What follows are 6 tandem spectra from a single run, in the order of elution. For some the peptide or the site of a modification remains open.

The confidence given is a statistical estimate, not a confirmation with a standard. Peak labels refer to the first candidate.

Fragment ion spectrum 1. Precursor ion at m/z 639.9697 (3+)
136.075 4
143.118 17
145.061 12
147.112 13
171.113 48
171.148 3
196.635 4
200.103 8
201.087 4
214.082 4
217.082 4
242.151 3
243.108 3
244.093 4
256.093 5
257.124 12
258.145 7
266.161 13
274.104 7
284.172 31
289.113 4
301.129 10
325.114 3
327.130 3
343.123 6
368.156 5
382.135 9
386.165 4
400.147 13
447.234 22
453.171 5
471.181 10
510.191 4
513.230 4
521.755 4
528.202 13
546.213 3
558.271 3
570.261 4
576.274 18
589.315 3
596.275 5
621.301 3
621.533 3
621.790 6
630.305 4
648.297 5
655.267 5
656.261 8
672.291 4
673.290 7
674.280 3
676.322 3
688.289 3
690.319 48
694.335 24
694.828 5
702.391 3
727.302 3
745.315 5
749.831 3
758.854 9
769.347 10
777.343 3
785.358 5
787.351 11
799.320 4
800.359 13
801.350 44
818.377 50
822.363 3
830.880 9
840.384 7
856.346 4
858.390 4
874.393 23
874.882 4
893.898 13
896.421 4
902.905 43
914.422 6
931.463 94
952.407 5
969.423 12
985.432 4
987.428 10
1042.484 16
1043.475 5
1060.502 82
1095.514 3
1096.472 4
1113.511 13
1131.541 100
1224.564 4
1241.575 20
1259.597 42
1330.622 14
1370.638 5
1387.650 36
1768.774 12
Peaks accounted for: {"y1": 147.112, "y2": 284.172, "y3": 447.234, "y4": 576.274, "y5": 690.319, "y6": 818.377, "y7": 931.463, "y8": 1060.502, "y9": 1131.541, "y10": 1259.597, "y10^2+": 630.305, "y11": 1330.622, "y12": 1387.650, "y12^2+": 694.335, "y13^2+": 758.854, "y15^2+": 830.880, "y16^2+": 874.393, "y17^2+": 902.905, "b2": 171.113, "b3": 258.145, "b9": 787.351, "b10": 858.390, "b11": 987.428, "y2-H2O": 266.161, "y4-H2O": 558.271, "y5-NH3": 673.290, "y6-H2O": 800.359, "y6-NH3": 801.350, "y7-NH3": 914.422, "y8-H2O": 1042.484, "y8-NH3": 1043.475, "y8-H2O^2+": 521.755, "y10-H2O": 1241.575, "y10-H2O^2+": 621.301, "y10-NH3^2+": 621.790, "y12-NH3": 1370.638, "y15-NH3^2+": 822.363, "y17-H2O^2+": 893.898, "b6-H2O": 513.230, "b9-H2O": 769.347, "b10-H2O": 840.384, "b11-H2O": 969.423, "a2": 143.118, "int. GS": 145.061, "int. AQ": 200.103, "int. AE": 201.087, "int. SE": 217.082, "int. LQ": 242.151, "int. QN": 243.108, "int. NE": 244.093, "int. GSE-H2O": 256.093, "int. GAQ": 257.124, "int. GSE": 274.104, "int. GSGS": 289.113, "int. YH": 301.129, "int. EGAQ": 386.165, "imm(Y)": 136.075}
Leading candidate: IGSGSEGAQAELQNEYHK
Match confidence: 99%
Lower-ranked matches: none
Precursor error: +0.4 ppm
Protein's organism: Sordaria macrospora
Cleavage: one end was not made by the enzyme
Residues whose order the peaks leave open: G4-S5

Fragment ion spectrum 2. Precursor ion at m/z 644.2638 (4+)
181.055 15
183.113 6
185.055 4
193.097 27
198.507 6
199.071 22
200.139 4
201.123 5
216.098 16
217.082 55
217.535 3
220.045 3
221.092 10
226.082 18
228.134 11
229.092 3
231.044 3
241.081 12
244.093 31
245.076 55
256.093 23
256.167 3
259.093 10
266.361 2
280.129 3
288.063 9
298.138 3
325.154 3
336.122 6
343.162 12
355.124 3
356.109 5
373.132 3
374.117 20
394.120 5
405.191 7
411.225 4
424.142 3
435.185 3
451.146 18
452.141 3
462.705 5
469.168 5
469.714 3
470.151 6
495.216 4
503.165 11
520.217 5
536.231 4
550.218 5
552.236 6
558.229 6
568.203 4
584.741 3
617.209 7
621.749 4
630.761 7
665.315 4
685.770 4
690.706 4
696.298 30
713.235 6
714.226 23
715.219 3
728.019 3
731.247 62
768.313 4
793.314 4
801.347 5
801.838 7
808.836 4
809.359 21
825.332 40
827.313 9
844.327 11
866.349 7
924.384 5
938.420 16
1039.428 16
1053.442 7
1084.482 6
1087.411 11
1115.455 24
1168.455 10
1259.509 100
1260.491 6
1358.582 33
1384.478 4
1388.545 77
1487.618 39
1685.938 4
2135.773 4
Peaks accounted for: {"y4": 768.313, "y5": 825.332, "y6": 938.420, "y6^2+": 469.714, "y7": 1053.442, "y8": 1168.455, "y8^2+": 584.741, "y10": 1388.545, "y11": 1487.618, "y12^2+": 808.836, "b2": 245.076, "b3": 374.117, "b4": 503.165, "b5": 617.209, "b6": 731.247, "b7": 844.327, "b9": 1087.411, "y10-H2O^2+": 685.770, "b3-H2O": 356.109, "b6-H2O": 713.235, "b6-NH3": 714.226, "b7-NH3": 827.313, "a2": 217.082, "int. GY-CO": 193.097, "int. NL-CO": 200.139, "int. EN-CO": 216.098, "int. GY": 221.092, "int. EN-H2O": 226.082, "int. NL": 228.134, "int. NN": 229.092, "int. EE-H2O": 241.081, "int. EN": 244.093, "int. EE": 259.093, "int. NEV": 343.162, "int. EEN-H2O": 355.124, "int. EEN": 373.132, "int. YDD": 394.120, "int. VGYD": 435.185, "int. GYDD": 451.146}
Leading candidate: DEEENNLNEVGYDDIGGC[Glutathione]RK
Match confidence: 85%
Lower-ranked matches: none
Precursor error: -0.8 ppm
Protein's organism: Sordaria macrospora
Residues whose order the peaks leave open: D1-E2, G11-Y12, G17-K20

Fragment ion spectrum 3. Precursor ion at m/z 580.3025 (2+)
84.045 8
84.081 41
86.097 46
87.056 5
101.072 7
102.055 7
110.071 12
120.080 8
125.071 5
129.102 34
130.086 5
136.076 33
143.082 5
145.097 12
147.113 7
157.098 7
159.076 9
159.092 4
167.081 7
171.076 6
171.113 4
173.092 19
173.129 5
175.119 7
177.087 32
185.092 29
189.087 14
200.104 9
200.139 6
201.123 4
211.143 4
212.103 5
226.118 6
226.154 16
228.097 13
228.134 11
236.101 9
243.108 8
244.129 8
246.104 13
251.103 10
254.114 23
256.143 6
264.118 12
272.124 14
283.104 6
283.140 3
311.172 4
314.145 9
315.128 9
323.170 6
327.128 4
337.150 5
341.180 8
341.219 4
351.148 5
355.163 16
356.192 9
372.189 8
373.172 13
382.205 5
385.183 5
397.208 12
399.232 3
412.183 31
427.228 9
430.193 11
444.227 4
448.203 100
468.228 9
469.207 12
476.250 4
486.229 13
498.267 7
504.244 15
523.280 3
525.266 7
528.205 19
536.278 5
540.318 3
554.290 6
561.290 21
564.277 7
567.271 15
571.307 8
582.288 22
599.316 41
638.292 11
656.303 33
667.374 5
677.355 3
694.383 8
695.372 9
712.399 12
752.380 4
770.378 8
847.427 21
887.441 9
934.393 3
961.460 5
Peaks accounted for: {"y2": 177.087, "y3": 264.118, "y4": 351.148, "y5": 448.203, "y6": 561.290, "b2": 173.092, "b3": 244.129, "b4": 372.189, "b5": 486.229, "b6": 599.316, "b7": 712.399, "y2-H2O": 159.076, "y3-H2O": 246.104, "y5-H2O": 430.193, "b3-H2O": 226.118, "b4-NH3": 355.163, "b5-NH3": 469.207, "b6-NH3": 582.288, "b7-H2O": 694.383, "b7-NH3": 695.372, "a2": 145.097, "int. PSS-H2O": 254.114, "int. PSS": 272.124, "int. AQN": 314.145, "int. NII": 341.219, "int. QNI": 356.192, "int. PSST": 373.172, "int. AAQN": 385.183, "int. AQNI": 427.228, "imm(Q-NH3)": 84.045, "imm(L/I)": 86.097, "imm(N)": 87.056, "imm(Q)": 101.072}
Leading candidate: TAAQNIIPSSTG
Match confidence: 99%
Lower-ranked matches: none
Precursor error: +2.1 ppm
Protein's organism: Sordaria macrospora
Cleavage: one end was not made by the enzyme
Residues whose order the peaks leave open: T1-A2, T11-G12

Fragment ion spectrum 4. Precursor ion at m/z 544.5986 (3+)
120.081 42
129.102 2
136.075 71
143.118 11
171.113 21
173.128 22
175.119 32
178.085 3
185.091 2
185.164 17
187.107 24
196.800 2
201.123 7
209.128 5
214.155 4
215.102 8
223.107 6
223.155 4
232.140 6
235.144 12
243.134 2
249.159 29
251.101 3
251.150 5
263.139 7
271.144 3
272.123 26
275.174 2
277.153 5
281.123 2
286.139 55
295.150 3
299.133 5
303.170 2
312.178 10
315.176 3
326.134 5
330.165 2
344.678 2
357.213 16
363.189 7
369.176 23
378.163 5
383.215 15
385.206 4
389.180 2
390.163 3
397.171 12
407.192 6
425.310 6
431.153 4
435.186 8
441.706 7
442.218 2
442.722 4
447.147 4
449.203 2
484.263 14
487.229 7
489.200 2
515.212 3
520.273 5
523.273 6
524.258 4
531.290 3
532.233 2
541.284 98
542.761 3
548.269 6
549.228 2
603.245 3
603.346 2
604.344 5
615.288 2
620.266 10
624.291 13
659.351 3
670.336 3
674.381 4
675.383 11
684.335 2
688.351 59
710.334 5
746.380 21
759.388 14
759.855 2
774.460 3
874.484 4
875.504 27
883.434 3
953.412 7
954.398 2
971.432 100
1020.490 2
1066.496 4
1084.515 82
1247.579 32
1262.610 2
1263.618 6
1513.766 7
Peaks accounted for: {"y1": 175.119, "y2": 312.178, "y3": 383.215, "y4": 484.263, "y5": 541.284, "y5^2+": 271.144, "y6": 688.351, "y6^2+": 344.678, "y7": 759.388, "y9": 971.432, "y10": 1084.515, "y10^2+": 542.761, "y11": 1247.579, "y11^2+": 624.291, "y14^2+": 759.855, "b2": 171.113, "b3": 286.139, "b4": 385.206, "b5": 548.269, "y2-NH3": 295.150, "y5-H2O": 523.273, "y5-NH3": 524.258, "y6-H2O": 670.336, "y9-H2O": 953.412, "y9-NH3": 954.398, "y10-H2O": 1066.496, "y11-H2O^2+": 615.288, "a2": 143.118, "a4": 357.213, "a5": 520.273, "int. DV-CO": 187.107, "int. DV": 215.102, "int. VY-CO": 235.144, "int. YI-CO": 249.159, "int. VY": 263.139, "int. GDV": 272.123, "int. YI": 277.153, "int. IN[Ammonia-loss]D": 326.134, "int. DVY": 378.163, "int. IN[Ammonia-loss]DA": 397.171, "int. N[Ammonia-loss]DAF": 431.153, "int. GDVY": 435.186, "int. YIN[Ammonia-loss]D": 489.200, "imm(F)": 120.081, "imm(Y)": 136.075}
Leading candidate: LGDVYIN[Ammonia-loss]DAFGTAHR
Match confidence: 75%
Lower-ranked matches: none

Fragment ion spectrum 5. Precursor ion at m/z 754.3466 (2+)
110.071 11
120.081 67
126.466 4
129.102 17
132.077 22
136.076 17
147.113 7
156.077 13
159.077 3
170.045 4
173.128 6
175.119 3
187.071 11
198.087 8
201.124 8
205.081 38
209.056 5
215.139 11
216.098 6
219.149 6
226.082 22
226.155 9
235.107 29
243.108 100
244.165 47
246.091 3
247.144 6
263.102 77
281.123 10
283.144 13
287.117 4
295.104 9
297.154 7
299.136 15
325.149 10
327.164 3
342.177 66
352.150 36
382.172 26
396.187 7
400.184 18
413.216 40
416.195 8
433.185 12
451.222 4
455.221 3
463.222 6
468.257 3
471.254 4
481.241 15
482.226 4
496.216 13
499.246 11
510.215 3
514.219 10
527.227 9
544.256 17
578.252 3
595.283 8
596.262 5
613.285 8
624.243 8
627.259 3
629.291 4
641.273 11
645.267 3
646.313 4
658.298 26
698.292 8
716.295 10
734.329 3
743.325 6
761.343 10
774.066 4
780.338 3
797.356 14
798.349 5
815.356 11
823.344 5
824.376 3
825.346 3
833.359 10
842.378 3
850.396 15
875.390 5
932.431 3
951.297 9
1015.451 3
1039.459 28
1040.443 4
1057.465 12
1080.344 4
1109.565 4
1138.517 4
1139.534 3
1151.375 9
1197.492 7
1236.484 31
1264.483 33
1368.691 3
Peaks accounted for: {"y2": 205.081, "y3": 352.150, "y4": 451.222, "y8": 850.396, "b2": 243.108, "b3": 342.177, "b4": 413.216, "b5": 544.256, "b6": 658.298, "b8": 842.378, "b10": 1057.465, "y2-H2O": 187.071, "y8-NH3": 833.359, "b2-NH3": 226.082, "b3-NH3": 325.149, "b4-NH3": 396.187, "b5-NH3": 527.227, "b6-NH3": 641.273, "b8-H2O": 824.376, "b8-NH3": 825.346, "b10-H2O": 1039.459, "b10-NH3": 1040.443, "b11-H2O": 1138.517, "b11-NH3": 1139.534, "int. TV-CO": 173.128, "int. NT-H2O": 198.087, "int. TV": 201.124, "int. NT": 216.098, "int. VF-CO": 219.149, "int. FD-CO": 235.107, "int. MN": 246.091, "int. VF": 247.144, "int. FD": 263.102, "int. NPS-H2O": 281.123, "int. NPS": 299.136, "int. PSNT": 400.184, "int. VAMN": 416.195, "imm(F)": 120.081}
Leading candidate: NQVAMNPSNTVFDA
Match confidence: 99%
Lower-ranked matches: none
Precursor error: +0.9 ppm
Protein's organism: Sordaria macrospora
Cleavage: one end was not made by the enzyme
Residues whose order the peaks leave open: N1-Q2, P7-S8, N9-T10, D13-A14

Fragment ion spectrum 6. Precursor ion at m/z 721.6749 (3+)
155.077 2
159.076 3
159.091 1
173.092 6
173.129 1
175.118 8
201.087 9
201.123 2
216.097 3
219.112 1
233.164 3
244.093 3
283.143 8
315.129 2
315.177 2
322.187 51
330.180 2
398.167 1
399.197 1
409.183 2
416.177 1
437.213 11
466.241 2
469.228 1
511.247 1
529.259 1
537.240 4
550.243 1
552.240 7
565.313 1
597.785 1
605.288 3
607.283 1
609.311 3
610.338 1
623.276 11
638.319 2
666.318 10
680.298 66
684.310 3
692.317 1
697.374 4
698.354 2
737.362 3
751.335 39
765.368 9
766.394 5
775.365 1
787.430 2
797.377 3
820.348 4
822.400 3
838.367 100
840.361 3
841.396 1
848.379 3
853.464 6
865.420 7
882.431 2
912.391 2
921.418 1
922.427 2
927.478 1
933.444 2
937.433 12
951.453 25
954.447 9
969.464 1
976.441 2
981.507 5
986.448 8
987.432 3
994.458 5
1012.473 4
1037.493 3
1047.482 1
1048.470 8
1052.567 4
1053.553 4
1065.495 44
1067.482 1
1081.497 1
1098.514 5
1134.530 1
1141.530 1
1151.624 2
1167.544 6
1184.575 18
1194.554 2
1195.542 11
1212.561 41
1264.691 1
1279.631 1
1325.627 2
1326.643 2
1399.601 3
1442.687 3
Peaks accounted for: {"y1": 175.118, "y2": 322.187, "y3": 437.213, "y3^2+": 219.112, "y4": 552.240, "y5": 623.276, "y6": 680.298, "y7": 751.335, "y8": 838.367, "y9": 951.453, "y10": 1098.514, "b2": 201.087, "b3": 315.129, "b4": 416.177, "b5": 529.259, "b6": 666.318, "b9": 937.433, "b10": 1065.495, "b11": 1212.561, "b18^2+": 921.418, "y9-H2O": 933.444, "y10-NH3": 1081.497, "y16-H2O^2+": 865.420, "b4-H2O": 398.167, "b5-H2O": 511.247, "b10-H2O": 1047.482, "b10-NH3": 1048.470, "b11-H2O": 1194.554, "b11-NH3": 1195.542, "b11-H2O^2+": 597.785, "b16-H2O^2+": 797.377, "a2": 173.092, "a6": 638.319, "a10": 1037.493, "a11": 1184.575, "int. SA": 159.076, "int. LS-CO": 173.129, "int. LS": 201.123, "int. NT": 216.097, "int. EN": 244.093, "int. HVGD": 409.183, "int. NTLH": 466.241}
Leading candidate: AENTLHVGDQFLSAGAN[Deamidated]DFR
Match confidence: 99%
Lower-ranked matches: none
Precursor error: +0.0 ppm
Protein's organism: Sordaria macrospora
Residues whose order the peaks leave open: A1-E2, V7-D9

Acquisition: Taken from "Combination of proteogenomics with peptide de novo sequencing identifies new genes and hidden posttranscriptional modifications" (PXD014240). Organism(s): Sordaria macrospora. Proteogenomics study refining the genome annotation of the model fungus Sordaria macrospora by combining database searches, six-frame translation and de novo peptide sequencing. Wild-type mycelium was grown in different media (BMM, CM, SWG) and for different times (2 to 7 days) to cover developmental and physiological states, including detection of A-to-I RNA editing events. The sample: strain: R19027 (wild type); genotype: wild type; genome: PRJNA391581; material: mycelium; time: 7 days; medium: BMM liquid medium; method: trypsin digestion, pH 8. The sample was digested using trypsin.